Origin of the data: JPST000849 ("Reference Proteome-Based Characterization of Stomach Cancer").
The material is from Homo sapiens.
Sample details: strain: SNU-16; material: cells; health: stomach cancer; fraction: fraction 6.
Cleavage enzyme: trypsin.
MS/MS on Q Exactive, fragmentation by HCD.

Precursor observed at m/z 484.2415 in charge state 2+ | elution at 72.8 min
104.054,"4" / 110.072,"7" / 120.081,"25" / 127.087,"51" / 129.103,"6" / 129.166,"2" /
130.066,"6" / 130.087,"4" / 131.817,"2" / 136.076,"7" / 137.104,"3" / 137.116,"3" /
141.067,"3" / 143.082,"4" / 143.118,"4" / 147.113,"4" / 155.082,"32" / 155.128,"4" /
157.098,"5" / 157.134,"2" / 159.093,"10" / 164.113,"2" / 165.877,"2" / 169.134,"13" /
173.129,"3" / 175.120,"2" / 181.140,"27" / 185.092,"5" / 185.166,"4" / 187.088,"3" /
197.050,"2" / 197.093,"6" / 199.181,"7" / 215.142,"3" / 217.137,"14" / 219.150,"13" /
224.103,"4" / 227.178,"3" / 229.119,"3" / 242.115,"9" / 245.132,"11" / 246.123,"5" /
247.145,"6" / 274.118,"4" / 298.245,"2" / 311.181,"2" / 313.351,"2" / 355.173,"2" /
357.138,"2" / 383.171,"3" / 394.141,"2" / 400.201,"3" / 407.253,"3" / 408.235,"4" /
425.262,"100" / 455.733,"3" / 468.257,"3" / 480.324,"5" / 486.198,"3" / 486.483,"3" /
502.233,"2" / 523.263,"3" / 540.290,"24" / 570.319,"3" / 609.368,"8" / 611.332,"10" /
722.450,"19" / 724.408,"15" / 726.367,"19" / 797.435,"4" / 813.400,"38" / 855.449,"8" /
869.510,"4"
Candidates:
- GPSWDPFR[+6.0201] - 99%
Mods: a heavy SILAC label on R8
Elemental formula: C39[13C]6H60N12O12
Calculated mass: 966.4655 Da
Precursor mass error: +3.0 ppm
Explained intensity: 60%
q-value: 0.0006
Order taken from the database: P6-F7
Peak annotations:
120.081  imm F
127.087  a2
155.082  b2
157.098  internal-PS-CO
159.093  imm W
164.113  y1-NH3
181.140  y1
185.092  internal-PS
224.103  b3-H2O
242.115  b3
246.123  internal-SW-CO
274.118  internal-SW
311.181  y2-NH3
355.173  y5-NH3(2+)
407.253  y3-H2O
408.235  y3-NH3
425.262  y3
455.733  y7(2+)
486.198  internal-PSWD
523.263  y4-NH3
540.290  y4
726.367  y5
813.400  y6